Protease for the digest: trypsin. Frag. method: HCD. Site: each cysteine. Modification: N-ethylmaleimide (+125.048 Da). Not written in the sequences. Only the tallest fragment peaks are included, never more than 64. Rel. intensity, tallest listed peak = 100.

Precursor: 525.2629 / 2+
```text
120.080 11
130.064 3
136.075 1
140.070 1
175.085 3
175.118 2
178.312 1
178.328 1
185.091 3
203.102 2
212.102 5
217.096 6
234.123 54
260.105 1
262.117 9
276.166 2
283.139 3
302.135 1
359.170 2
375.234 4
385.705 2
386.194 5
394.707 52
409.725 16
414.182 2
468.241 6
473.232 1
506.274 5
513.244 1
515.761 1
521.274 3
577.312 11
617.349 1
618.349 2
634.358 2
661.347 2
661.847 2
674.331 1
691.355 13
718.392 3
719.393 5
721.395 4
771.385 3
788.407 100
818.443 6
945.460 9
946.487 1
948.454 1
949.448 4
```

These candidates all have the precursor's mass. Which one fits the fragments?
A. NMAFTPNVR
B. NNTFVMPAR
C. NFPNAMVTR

Answer: C

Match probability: 99%
Assignments: 120.080 -> immonium F, 175.118 -> y1, 212.102 -> PN internal, 234.123 -> a2, 262.117 -> b2, 276.166 -> y2, 283.139 -> PNA internal, 359.170 -> b3, 375.234 -> y3, 385.705 -> y7-H2O 2+, 386.194 -> y7-NH3 2+, 394.707 -> y7 2+, 414.182 -> PNAM internal, 468.241 -> y8 2+, 506.274 -> y4, 513.244 -> PNAMV internal, 577.312 -> y5, 674.331 -> y6-NH3, 691.355 -> y6, 771.385 -> y7-NH3, 788.407 -> y7